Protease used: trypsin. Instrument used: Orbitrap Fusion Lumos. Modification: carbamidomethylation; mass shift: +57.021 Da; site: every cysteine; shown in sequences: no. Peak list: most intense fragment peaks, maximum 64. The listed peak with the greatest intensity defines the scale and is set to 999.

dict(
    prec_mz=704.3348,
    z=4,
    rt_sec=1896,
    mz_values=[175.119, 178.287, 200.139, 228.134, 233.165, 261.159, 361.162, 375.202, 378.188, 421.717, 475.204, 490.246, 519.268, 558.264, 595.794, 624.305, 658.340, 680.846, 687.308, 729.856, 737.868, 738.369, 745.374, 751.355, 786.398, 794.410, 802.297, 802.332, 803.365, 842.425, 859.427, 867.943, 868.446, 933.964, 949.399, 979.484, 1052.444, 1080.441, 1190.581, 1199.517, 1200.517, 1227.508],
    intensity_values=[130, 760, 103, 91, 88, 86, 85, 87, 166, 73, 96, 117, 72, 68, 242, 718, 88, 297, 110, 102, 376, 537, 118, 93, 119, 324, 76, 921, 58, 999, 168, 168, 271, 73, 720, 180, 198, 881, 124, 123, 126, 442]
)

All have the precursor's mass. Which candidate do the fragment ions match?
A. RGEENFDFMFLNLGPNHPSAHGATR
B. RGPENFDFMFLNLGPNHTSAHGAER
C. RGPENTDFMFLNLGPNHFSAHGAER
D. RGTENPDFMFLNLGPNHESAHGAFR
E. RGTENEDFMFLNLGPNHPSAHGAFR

RGTENEDFMFLNLGPNHPSAHGAFR, choice E.

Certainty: high, 99%
Assignments:
y8	842.43
b7	802.33
b9	1080.44
b8	949.40
y12(2+)	624.31
y14(2+) isotope	738.37
b10	1227.51
y14(2+)	737.87
y15(2+)	794.41
y13(2+)	680.85
y16(2+) isotope	868.45
y11(2+)	595.79
a9	1052.44
y9	979.48
y16(2+)	867.94
y16-NH3(2+)	859.43
y1	175.12
a10 isotope	1200.52
y11	1190.58
a10	1199.52
y7	745.37
y9(2+)	490.25
b6	687.31
internal-LN-CO	200.14
b8(2+)	475.20
internal-LN	228.13
internal-FL-CO	233.17
y6	658.34
internal-FLN	375.20
internal-FL	261.16
y8(2+)	421.72
b5	558.26